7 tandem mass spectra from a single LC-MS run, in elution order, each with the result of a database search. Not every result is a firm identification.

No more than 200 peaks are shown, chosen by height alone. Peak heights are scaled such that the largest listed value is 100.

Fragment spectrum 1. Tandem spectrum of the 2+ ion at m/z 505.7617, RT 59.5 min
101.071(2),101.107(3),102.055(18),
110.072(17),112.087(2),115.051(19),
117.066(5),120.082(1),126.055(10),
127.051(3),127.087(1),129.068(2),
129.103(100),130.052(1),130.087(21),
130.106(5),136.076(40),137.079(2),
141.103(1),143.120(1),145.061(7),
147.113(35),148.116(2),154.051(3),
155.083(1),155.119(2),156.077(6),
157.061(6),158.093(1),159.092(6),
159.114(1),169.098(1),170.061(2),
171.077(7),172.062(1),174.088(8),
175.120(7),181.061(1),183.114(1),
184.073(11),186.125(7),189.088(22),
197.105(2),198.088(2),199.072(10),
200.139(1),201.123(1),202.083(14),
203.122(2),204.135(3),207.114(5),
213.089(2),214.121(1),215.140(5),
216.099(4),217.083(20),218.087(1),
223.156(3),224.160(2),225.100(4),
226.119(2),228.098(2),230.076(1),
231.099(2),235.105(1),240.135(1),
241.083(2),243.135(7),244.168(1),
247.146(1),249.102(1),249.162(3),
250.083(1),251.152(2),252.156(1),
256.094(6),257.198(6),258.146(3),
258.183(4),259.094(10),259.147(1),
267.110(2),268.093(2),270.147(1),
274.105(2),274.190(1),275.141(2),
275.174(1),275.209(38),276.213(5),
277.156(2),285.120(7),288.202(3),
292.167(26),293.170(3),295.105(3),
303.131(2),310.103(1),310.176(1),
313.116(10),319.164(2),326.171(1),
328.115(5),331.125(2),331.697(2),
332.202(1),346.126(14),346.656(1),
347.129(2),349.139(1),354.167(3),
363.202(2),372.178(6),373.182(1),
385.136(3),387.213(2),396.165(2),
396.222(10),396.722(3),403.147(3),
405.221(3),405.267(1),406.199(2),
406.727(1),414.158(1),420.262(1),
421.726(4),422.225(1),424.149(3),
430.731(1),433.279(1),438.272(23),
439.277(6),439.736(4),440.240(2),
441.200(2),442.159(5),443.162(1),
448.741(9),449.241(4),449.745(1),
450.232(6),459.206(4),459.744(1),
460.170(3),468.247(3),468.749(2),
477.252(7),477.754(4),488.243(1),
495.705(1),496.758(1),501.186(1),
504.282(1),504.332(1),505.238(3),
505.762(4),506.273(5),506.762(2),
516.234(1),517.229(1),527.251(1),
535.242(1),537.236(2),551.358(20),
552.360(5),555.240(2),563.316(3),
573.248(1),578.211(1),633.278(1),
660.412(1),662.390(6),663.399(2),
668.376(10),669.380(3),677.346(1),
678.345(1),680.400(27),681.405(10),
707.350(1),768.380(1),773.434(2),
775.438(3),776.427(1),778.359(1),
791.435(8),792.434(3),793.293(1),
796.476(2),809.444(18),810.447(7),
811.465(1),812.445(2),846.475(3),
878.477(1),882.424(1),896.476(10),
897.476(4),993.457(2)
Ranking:
1. GGSEELYKK | very strong
Calculated monoisotopic mass: 1009.5080 Da; Cleavages seen: 8 of 8; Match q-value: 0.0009
Identified fragments: 147.113 y1 +K, 275.209 y2 +K, 438.272 y3 +Y, 551.358 y4 +L, 680.400 y5 +E, 809.444 y6 +E, 405.221 y6++, 896.476 y7 +S, 448.741 y7++, 477.252 y8++ +G, 115.051 b2 +GG, 202.083 b3 +S, 331.125 b4 +E, 460.170 b5 +E, 573.248 b6 +L, 129.103 y1-H2O, 130.087 y1-NH3, 257.198 y2-H2O, 258.183 y2-NH3, 420.262 y3-H2O, 662.390 y5-H2O, 331.697 y5-H2O++, 791.435 y6-H2O, 396.222 y6-H2O++, 439.736 y7-H2O++, 468.247 y8-H2O++, 184.073 b3-H2O, 313.116 b4-H2O, 442.159 b5-H2O, 555.240 b6-H2O, 174.088 a3, 303.131 a4, 496.758 p-H2O++, 505.762 p++, 117.066 GS-CO internal, 127.051 GS-H2O internal, 145.061 GS internal, 189.088 SE-CO internal, 199.072 SE-H2O internal, 215.140 EL-CO internal, 217.083 SE internal, 231.099 EE-CO internal, 241.083 EE-H2O internal, 243.135 EL internal, 249.162 LY-CO internal, 256.094 GSE-H2O internal, 259.094 EE internal, 274.105 GSE internal, 277.156 LY internal, 292.167 YK internal, 328.115 SEE-H2O internal, 346.126 SEE internal, 354.167 EEL-H2O internal, 372.178 EEL internal, 403.147 GSEE internal, 406.199 ELY internal, 535.242 EELY internal, 101.107 imm(K), 102.055 imm(E), 136.076 imm(Y), 130.106 y1-H2O M+1, 137.079 imm(Y) M+1, 148.116 y1 M+1, 218.087 SE internal M+1, 276.213 y2 M+1, 293.170 YK internal M+1, 347.129 SEE internal M+1, 373.182 EEL internal M+1, 396.722 y6-H2O++ M+1, 439.277 y3 M+1, 440.240 y7-H2O++ M+1, 443.162 b5-H2O M+1, 449.241 y7++ M+1, 449.745 y7++ M+2, 468.749 y8-H2O++ M+1, 477.754 y8++ M+1, 552.360 y4 M+1, 663.399 y5-H2O M+1, 681.405 y5 M+1, 792.434 y6-H2O M+1, 810.447 y6 M+1, 897.476 y7 M+1

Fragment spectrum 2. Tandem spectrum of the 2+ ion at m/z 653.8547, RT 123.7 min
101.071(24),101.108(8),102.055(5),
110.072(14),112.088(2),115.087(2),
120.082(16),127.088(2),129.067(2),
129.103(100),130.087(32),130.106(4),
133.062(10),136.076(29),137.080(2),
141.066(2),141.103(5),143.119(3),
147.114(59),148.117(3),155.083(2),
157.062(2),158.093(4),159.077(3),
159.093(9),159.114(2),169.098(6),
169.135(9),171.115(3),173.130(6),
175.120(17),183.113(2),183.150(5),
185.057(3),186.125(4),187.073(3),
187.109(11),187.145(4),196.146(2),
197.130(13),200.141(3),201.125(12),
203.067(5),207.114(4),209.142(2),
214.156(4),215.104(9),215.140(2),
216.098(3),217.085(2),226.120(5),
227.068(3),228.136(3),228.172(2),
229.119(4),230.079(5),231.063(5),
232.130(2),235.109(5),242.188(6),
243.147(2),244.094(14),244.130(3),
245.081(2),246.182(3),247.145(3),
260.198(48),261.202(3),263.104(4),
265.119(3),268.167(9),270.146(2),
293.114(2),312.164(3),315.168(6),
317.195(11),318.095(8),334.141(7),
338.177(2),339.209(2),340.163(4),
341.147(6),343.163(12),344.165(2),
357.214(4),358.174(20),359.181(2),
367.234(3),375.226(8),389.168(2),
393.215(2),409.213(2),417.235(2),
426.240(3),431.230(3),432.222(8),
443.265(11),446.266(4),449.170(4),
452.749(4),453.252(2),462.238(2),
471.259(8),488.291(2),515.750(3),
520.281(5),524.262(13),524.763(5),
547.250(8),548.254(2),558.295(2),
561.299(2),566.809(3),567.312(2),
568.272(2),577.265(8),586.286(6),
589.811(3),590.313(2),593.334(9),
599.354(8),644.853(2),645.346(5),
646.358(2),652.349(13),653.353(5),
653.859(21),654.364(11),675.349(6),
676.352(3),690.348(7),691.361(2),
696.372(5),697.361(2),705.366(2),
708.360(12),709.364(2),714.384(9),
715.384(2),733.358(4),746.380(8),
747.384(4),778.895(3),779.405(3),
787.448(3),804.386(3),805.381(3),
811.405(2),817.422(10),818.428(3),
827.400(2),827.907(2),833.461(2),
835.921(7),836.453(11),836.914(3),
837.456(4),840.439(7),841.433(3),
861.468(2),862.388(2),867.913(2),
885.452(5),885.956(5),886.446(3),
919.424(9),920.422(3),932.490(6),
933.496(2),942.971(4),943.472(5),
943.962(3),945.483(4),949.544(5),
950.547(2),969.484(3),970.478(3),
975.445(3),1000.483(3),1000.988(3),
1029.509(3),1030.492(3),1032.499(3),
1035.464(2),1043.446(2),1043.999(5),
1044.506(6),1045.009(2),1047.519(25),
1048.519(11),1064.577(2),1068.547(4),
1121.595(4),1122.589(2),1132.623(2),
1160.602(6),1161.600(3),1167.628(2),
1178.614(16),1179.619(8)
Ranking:
1. KGGDIKDFADLK | very strong
Calculated monoisotopic mass: 1305.6929 Da; Cleavages seen: 11 of 11; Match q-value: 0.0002
Identified fragments: 147.114 y1 +K, 260.198 y2 +L, 375.226 y3 +D, 446.266 y4 +A, 593.334 y5 +F, 708.360 y6 +D, 836.453 y7 +K, 949.544 y8 +I, 1064.577 y9 +D, 1121.595 y10 +G, 561.299 y10++, 1178.614 y11 +G, 589.811 y11++, 186.125 b2 +KG, 243.147 b3 +G, 358.174 b4 +D, 471.259 b5 +I, 599.354 b6 +K, 714.384 b7 +D, 431.230 b8++ +F, 932.490 b9 +A, 1047.519 b10 +D, 524.262 b10++, 1160.602 b11 +L, 129.103 y1-H2O, 130.087 y1-NH3, 242.188 y2-H2O, 357.214 y3-H2O, 690.348 y6-H2O, 169.098 b2-NH3, 226.120 b3-NH3, 340.163 b4-H2O, 341.147 b4-NH3, 696.372 b7-H2O, 697.361 b7-NH3, 1029.509 b10-H2O, 1030.492 b10-NH3, 515.750 b10-NH3++, 101.108 a1, 443.265 a5, 644.853 p-H2O++, 645.346 p-NH3++, 653.859 p++, 159.077 AD-CO internal, 187.073 AD internal, 201.125 DI-CO internal, 229.119 DI internal, 230.079 GGD internal, 235.109 DF-CO internal, 244.130 KD internal, 263.104 DF internal, 334.141 DFA internal, 343.163 GGDI internal, 449.170 DFAD internal, 462.238 KDFA internal, 120.082 imm(F), 130.106 y1-H2O M+1, 148.117 y1 M+1, 261.202 y2 M+1, 344.165 GGDI internal M+1, 359.181 b4 M+1, 524.763 b10++ M+1, 590.313 y11++ M+1, 654.364 p++ M+1, 709.364 y6 M+1, 715.384 b7 M+1, 837.456 y7 M+1, 933.496 b9 M+1, 950.547 y8 M+1, 1048.519 b10 M+1, 1122.589 y10 M+1, 1161.600 b11 M+1, 1179.619 y11 M+1

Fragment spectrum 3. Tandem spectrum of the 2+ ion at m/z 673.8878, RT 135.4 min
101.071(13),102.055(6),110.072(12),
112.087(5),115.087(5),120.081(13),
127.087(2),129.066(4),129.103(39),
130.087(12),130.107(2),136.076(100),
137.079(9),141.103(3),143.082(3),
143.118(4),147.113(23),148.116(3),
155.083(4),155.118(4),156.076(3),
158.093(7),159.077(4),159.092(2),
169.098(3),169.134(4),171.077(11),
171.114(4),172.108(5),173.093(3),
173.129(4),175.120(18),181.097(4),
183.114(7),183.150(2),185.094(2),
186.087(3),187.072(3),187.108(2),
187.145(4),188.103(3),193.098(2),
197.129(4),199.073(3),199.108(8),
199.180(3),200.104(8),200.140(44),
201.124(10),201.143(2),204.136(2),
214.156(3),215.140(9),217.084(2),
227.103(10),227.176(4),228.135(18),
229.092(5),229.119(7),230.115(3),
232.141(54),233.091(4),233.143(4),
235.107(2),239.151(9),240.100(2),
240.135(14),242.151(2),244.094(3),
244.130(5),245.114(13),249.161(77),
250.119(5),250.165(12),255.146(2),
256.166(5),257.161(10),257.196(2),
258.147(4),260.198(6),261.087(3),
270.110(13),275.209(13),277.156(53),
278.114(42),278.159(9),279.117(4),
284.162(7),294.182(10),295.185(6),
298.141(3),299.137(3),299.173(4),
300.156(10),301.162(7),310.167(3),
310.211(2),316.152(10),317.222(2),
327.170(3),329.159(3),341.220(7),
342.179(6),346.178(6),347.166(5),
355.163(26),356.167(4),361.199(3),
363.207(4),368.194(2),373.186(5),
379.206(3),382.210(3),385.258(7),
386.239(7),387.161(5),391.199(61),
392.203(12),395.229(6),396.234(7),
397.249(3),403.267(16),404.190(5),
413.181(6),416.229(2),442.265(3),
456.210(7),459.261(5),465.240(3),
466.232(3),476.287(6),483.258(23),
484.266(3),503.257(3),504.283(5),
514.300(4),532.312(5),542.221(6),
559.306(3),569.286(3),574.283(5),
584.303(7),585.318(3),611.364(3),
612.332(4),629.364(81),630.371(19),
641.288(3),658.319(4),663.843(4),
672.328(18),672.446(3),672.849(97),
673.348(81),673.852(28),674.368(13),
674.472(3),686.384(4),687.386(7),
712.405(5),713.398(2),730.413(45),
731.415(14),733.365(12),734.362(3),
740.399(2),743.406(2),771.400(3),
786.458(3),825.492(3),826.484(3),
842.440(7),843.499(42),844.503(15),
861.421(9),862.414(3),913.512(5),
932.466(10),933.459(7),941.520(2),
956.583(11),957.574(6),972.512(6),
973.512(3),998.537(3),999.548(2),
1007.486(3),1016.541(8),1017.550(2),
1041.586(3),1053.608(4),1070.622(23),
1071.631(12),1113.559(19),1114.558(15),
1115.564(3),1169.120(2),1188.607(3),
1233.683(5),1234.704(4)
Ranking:
1. IYNILTPEQKK | very strong
Calculated monoisotopic mass: 1345.7606 Da; Cleavages seen: 10 of 10; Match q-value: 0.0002
Identified fragments: 147.113 y1 +K, 275.209 y2 +K, 403.267 y3 +Q, 532.312 y4 +E, 629.364 y5 +P, 730.413 y6 +T, 843.499 y7 +L, 956.583 y8 +I, 1070.622 y9 +N, 1233.683 y10 +Y, 277.156 b2 +IY, 391.199 b3 +N, 504.283 b4 +I, 129.103 y1-H2O, 130.087 y1-NH3, 257.196 y2-H2O, 385.258 y3-H2O, 386.239 y3-NH3, 514.300 y4-H2O, 612.332 y5-NH3, 712.405 y6-H2O, 825.492 y7-H2O, 373.186 b3-H2O, 249.161 a2, 363.207 a3, 476.287 a4, 171.114 TP-CO internal, 181.097 TP-H2O internal, 187.145 LT-CO internal, 197.129 LT-H2O internal, 199.108 TP internal, 199.180 IL-CO internal, 200.140 NI-CO internal, 215.140 LT internal, 227.103 PE internal, 227.176 IL internal, 228.135 NI internal, 250.119 YN-CO internal, 257.161 QK internal, 278.114 YN internal, 341.220 NIL internal, 355.163 PEQ internal, 442.265 NILT internal, 456.210 TPEQ internal, 483.258 PEQK internal, 101.071 imm(Q), 102.055 imm(E), 136.076 imm(Y), 130.107 y1-H2O M+1, 137.079 imm(Y) M+1, 148.116 y1 M+1, 201.143 NI-CO internal M+1, 250.165 a2 M+1, 278.159 b2 M+1, 279.117 YN internal M+1, 356.167 PEQ internal M+1, 392.203 b3 M+1, 484.266 PEQK internal M+1, 630.371 y5 M+1, 731.415 y6 M+1, 844.503 y7 M+1, 1071.631 y9 M+1

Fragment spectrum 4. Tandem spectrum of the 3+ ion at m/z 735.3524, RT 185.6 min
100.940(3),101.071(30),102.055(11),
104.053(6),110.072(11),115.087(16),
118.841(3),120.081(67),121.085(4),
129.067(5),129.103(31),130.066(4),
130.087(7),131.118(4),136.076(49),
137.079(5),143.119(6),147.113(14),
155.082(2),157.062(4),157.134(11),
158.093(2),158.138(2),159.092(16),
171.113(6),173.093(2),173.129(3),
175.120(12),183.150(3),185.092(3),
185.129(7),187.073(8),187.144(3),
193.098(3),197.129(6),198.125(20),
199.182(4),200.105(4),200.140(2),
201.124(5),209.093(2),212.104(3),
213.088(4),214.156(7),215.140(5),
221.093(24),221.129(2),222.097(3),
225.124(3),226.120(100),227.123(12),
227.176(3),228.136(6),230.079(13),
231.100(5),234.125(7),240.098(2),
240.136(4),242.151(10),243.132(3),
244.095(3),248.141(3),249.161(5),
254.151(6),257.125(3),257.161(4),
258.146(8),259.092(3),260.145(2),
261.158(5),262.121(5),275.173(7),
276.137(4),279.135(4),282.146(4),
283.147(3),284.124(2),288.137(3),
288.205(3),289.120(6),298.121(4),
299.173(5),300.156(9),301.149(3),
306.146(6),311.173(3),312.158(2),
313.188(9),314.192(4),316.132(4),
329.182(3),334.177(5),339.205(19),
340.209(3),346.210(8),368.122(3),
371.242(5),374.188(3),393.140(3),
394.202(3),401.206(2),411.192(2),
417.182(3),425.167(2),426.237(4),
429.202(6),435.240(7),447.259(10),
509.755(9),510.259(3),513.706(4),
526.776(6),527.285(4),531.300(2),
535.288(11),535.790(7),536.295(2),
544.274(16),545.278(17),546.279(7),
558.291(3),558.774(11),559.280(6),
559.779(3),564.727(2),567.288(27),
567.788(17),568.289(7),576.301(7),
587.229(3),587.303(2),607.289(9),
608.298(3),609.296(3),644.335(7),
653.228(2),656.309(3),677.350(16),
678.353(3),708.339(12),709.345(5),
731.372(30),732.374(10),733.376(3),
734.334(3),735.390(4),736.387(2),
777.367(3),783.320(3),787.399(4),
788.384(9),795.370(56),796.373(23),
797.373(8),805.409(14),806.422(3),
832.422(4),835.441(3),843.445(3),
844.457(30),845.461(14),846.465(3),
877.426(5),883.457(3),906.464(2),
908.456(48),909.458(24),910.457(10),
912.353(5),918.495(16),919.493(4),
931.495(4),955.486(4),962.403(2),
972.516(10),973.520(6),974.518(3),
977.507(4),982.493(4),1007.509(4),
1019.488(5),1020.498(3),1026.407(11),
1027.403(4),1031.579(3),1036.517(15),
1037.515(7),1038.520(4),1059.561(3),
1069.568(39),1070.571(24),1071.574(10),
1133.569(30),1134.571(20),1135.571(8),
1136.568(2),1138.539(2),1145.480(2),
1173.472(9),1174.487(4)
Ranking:
1. MKNFM[Oxidation]DENFLLQTETAQK | weak
2. M[Oxidation]KNFMDENFLLQTETAQK | very weak
The doubt is over which residue is modified.
Identified fragments for the leading candidate: 147.113 y1 +K, 275.173 y2 +Q, 346.210 y3 +A, 447.259 y4 +T, 576.301 y5 +E, 677.350 y6 +T, 805.409 y7 +Q, 918.495 y8 +L, 1031.579 y9 +L, 260.145 b2 +MK, 374.188 b3 +N, 783.320 b6 +FM[Oxidation]D, 1026.407 b8 +EN, 513.706 b8++, 1173.472 b9 +F, 129.103 y1-H2O, 130.087 y1-NH3, 257.161 y2-H2O, 258.146 y2-NH3, 329.182 y3-NH3, 558.291 y5-H2O, 787.399 y7-H2O, 788.384 y7-NH3, 394.202 y7-H2O++, 962.403 b8-CH4SO, 1145.480 a9, 101.071 imm(Q), 102.055 imm(E), 104.053 imm(M), 120.081 imm(F), 121.085 imm(F) M+1, 678.353 y6 M+1, 919.493 y8 M+1, 1027.403 b8 M+1
Further peaks fit a co-eluting peptide: YGIPQISTGDM[Oxidation]LR/2 at m/z 733.87, with 175.120 y1, 221.093 b2, 288.205 y2, 334.177 b3, 435.240 y3, 607.289 y5, 708.339 y6, 795.370 y7, 908.456 y8, 1036.517 y9, 1133.569 y10

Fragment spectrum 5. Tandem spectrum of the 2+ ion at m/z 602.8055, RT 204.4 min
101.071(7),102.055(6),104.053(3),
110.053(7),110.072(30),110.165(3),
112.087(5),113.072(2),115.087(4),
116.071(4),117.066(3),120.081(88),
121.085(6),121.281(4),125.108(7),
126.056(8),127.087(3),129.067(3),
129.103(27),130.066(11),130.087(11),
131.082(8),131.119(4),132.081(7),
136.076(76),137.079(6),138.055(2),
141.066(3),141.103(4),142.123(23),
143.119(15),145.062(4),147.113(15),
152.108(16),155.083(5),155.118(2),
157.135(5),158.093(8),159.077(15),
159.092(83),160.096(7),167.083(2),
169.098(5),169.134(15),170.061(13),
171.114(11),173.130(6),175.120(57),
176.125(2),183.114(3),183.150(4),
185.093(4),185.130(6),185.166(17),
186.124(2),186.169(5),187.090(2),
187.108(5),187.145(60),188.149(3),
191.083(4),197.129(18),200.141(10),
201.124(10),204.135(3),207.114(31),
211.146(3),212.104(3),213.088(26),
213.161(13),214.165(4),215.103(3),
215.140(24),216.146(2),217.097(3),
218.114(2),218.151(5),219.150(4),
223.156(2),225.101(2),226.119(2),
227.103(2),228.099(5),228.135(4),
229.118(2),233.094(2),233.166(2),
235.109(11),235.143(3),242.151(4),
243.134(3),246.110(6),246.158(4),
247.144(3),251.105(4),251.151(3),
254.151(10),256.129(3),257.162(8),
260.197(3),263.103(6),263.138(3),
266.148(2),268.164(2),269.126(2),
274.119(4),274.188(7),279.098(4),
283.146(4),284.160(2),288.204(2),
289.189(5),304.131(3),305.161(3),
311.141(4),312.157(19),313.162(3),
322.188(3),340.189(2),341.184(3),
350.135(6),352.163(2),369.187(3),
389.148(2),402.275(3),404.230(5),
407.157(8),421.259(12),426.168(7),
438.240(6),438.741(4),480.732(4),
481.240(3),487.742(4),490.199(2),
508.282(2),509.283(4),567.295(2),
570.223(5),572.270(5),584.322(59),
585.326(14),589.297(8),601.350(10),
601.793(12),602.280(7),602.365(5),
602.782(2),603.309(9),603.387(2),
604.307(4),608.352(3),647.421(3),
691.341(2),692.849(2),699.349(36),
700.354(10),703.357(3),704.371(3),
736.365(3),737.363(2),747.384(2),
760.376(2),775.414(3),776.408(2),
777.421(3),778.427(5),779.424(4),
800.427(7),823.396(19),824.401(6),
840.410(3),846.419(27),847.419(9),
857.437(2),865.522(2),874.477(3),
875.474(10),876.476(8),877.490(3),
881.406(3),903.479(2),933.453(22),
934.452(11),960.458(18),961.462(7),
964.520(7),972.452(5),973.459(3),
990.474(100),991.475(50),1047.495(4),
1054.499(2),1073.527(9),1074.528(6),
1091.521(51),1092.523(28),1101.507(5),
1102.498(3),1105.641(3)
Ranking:
1. LTGSFDYFVR | very strong
Calculated monoisotopic mass: 1203.5924 Da; Cleavages seen: 9 of 9; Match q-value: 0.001
Identified fragments: 175.120 y1 +R, 274.188 y2 +V, 421.259 y3 +F, 584.322 y4 +Y, 699.349 y5 +D, 846.419 y6 +F, 933.453 y7 +S, 990.474 y8 +G, 1091.521 y9 +T, 215.140 b2 +LT, 158.093 y1-NH3, 257.162 y2-NH3, 404.230 y3-NH3, 567.295 y4-NH3, 197.129 b2-H2O, 254.151 b3-H2O, 341.184 b4-H2O, 187.145 a2, 117.066 GS-CO internal, 131.082 TG-CO internal, 141.066 TG-H2O internal, 145.062 GS internal, 159.077 TG internal, 207.114 SF-CO internal, 217.097 SF-H2O internal, 219.150 FV-CO internal, 228.099 TGS-H2O internal, 235.109 SF internal, 246.110 TGS internal, 247.144 FV internal, 251.105 DY-CO internal, 263.103 FD internal, 279.098 DY internal, 283.146 YF-CO internal, 311.141 YF internal, 350.135 SFD internal, 407.157 GSFD internal, 426.168 FDY internal, 112.087 imm(R-NH3), 120.081 imm(F), 136.076 imm(Y), 121.085 imm(F) M+1, 137.079 imm(Y) M+1, 176.125 y1 M+1, 188.149 a2 M+1, 216.146 b2 M+1, 585.326 y4 M+1, 700.354 y5 M+1, 847.419 y6 M+1, 934.452 y7 M+1, 991.475 y8 M+1, 1092.523 y9 M+1

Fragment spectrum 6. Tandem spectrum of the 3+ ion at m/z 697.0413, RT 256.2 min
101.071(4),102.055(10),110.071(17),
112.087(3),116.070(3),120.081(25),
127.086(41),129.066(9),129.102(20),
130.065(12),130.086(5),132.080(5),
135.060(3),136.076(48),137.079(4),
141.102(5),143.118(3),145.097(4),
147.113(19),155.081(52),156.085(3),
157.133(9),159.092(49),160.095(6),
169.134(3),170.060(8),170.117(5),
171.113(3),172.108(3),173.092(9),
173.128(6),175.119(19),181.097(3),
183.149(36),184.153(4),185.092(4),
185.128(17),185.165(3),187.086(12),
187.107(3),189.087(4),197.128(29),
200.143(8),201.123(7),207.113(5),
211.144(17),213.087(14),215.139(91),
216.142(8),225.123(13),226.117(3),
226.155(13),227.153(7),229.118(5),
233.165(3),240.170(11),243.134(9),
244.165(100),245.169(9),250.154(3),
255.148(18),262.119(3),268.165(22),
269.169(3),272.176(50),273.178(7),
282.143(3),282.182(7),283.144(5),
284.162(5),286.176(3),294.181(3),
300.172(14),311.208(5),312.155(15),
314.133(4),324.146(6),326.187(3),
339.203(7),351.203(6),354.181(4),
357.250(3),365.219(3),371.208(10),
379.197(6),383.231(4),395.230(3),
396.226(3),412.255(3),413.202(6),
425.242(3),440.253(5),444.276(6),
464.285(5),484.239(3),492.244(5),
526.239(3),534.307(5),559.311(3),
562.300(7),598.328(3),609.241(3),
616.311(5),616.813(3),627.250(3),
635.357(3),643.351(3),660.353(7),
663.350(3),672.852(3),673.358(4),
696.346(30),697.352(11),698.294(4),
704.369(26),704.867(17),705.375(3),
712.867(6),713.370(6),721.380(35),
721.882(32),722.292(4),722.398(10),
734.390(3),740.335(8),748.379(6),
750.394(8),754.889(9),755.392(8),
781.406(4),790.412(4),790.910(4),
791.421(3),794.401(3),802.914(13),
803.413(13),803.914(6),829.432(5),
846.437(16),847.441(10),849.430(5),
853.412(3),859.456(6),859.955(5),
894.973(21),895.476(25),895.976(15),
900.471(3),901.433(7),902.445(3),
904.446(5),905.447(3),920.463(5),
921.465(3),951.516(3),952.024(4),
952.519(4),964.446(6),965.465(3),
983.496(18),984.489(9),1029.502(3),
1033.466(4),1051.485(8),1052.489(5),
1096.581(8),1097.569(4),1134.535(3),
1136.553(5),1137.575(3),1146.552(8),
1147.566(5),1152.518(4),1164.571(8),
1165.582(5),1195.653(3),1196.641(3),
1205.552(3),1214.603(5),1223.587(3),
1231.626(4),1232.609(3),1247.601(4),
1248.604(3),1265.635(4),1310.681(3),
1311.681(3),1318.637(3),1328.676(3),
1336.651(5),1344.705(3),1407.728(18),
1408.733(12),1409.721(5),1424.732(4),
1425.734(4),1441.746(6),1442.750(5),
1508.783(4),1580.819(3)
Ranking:
1. EIGPLATPDVLHWTDSLPK | very strong
Calculated monoisotopic mass: 2088.0892 Da; Cleavages seen: 16 of 18; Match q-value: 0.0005
Identified fragments: 147.113 y1 +K, 244.165 y2 +P, 357.250 y3 +L, 444.276 y4 +S, 559.311 y5 +D, 660.353 y6 +T, 846.437 y7 +W, 983.496 y8 +H, 1096.581 y9 +L, 1195.653 y10 +V, 598.328 y10++, 1310.681 y11 +D, 1407.728 y12 +P, 704.369 y12++, 1508.783 y13 +T, 754.889 y13++, 790.412 y14++ +A, 895.476 y16++ +PL, 243.134 b2 +EI, 129.102 y1-H2O, 130.086 y1-NH3, 226.155 y2-H2O, 781.406 y14-H2O++, 225.123 b2-H2O, 282.143 b3-H2O, 379.197 b4-H2O, 102.055 a1, 215.139 a2, 268.165 IGP internal, 282.182 PLA internal, 286.176 LAT internal, 312.155 PDV internal, 314.133 TPD internal, 339.203 GPLA internal, 383.231 PLAT internal, 413.202 TPDV internal, 425.242 PDVL internal, 562.300 PDVLH internal, 748.379 PDVLHW internal, 110.071 imm(H), 159.092 imm(W), 160.095 imm(W) M+1, 216.142 a2 M+1, 245.169 y2 M+1, 269.169 IGP internal M+1, 704.867 y12++ M+1, 755.392 y13++ M+1, 790.910 y14++ M+1, 847.441 y7 M+1, 895.976 y16++ M+1, 1311.681 y11 M+1, 1408.733 y12 M+1

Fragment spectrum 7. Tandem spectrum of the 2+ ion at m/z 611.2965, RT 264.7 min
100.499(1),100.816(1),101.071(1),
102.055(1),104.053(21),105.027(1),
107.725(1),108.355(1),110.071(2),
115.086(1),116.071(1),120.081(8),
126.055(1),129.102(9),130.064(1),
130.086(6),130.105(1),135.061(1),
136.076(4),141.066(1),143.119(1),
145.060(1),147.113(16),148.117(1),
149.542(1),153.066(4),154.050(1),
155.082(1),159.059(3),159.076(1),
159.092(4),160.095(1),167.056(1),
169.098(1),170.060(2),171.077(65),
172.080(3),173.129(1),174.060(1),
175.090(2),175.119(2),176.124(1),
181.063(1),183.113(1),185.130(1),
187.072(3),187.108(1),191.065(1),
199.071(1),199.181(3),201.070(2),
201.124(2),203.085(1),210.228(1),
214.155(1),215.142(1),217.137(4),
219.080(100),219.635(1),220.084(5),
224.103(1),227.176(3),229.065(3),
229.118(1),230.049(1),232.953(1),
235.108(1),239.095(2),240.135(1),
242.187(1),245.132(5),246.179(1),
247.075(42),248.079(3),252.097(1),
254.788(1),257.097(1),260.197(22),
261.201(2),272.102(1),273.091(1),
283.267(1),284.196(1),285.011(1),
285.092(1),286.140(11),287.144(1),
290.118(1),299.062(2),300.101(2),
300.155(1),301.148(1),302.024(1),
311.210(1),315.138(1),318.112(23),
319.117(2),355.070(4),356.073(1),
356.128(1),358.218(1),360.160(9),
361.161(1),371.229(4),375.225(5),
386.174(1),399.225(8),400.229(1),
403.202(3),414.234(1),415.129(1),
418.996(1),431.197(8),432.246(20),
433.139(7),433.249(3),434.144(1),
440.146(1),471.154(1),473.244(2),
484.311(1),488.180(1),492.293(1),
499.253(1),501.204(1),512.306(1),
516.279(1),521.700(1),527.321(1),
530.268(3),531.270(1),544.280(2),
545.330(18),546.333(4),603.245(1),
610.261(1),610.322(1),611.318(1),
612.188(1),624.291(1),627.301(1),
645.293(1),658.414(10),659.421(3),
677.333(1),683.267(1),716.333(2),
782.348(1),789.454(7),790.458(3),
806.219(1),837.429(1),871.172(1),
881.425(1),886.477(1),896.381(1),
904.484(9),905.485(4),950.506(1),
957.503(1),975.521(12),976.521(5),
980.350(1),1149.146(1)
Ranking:
1. DMADMLLGDIK | very strong
Calculated monoisotopic mass: 1220.5781 Da; Cleavages seen: 9 of 10; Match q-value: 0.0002
Identified fragments: 147.113 y1 +K, 260.197 y2 +I, 375.225 y3 +D, 432.246 y4 +G, 545.330 y5 +L, 658.414 y6 +L, 789.454 y7 +M, 904.484 y8 +D, 975.521 y9 +A, 247.075 b2 +DM, 318.112 b3 +A, 433.139 b4 +D, 129.102 y1-H2O, 130.086 y1-NH3, 242.187 y2-H2O, 414.234 y4-H2O, 527.321 y5-H2O, 886.477 y8-H2O, 957.503 y9-H2O, 229.065 b2-H2O, 300.101 b3-H2O, 415.129 b4-H2O, 219.080 a2, 290.118 a3, 159.076 AD-CO internal, 175.090 MA-CO internal, 187.072 AD internal, 199.181 LL-CO internal, 201.124 DI-CO internal, 203.085 MA internal, 217.137 ML-CO internal, 227.176 LL internal, 229.118 DI internal, 245.132 ML internal, 284.196 LLG internal, 286.140 LGD internal, 358.218 MLL internal, 360.160 DML internal, 399.225 LLGD internal, 431.197 ADML internal, 473.244 DMLL internal, 104.053 imm(M), 130.105 y1-H2O M+1, 148.117 y1 M+1, 220.084 a2 M+1, 248.079 b2 M+1, 261.201 y2 M+1, 287.144 LGD internal M+1, 319.117 b3 M+1, 361.161 DML internal M+1, 400.229 LLGD internal M+1, 433.249 y4 M+1, 434.144 b4 M+1, 546.333 y5 M+1, 659.421 y6 M+1, 790.458 y7 M+1, 905.485 y8 M+1, 976.521 y9 M+1

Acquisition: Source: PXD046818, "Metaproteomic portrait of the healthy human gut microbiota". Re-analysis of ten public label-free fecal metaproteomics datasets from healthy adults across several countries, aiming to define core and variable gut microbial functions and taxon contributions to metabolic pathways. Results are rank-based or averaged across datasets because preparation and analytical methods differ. Recorded for this sample: organism: human gut metagenome; material: feces; clinical group: healthy. The peptides come from proteins digested with trypsin. The measurements used orbitrap as the mass spectrometer and HCD for fragmentation.